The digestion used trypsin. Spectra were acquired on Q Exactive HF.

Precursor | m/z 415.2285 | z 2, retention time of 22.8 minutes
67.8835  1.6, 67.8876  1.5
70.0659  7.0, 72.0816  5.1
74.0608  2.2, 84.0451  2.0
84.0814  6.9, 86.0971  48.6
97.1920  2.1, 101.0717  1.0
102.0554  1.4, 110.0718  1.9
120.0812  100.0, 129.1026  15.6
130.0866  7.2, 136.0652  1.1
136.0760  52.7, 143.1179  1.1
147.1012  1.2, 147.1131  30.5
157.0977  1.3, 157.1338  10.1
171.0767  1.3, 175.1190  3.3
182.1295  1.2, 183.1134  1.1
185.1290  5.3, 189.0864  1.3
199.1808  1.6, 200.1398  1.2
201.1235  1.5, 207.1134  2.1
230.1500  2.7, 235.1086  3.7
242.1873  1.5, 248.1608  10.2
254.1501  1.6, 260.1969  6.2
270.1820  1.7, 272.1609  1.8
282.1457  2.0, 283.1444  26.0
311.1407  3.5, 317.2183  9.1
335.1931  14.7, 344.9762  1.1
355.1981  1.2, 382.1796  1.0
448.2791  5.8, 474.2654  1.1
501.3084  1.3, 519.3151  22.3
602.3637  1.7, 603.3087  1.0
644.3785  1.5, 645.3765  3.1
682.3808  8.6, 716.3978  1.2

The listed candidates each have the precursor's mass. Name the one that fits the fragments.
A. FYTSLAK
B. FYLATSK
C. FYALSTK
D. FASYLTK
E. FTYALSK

Answer: C

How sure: 0.99
Peak identities:
120.0812 imm F
136.0760 imm Y
86.0971 imm L/I
147.1131 y1
283.1444 a2
519.3151 y5
129.1026 y1-18
335.1931 y3
248.1608 y2
157.1338 internal AL-28
682.3808 y6
130.0866 y1-17
84.0814 imm K-17
448.2791 y4
185.1290 internal AL
235.1086 internal YA
311.1407 b2
230.1500 y2-18
74.0608 imm T
207.1134 internal YA-28
272.1609 internal ALS
254.1501 internal ALS-18
201.1235 internal LS
501.3084 y5-18
189.0864 internal ST
171.0767 internal ST-18
183.1134 internal LS-18
382.1796 b3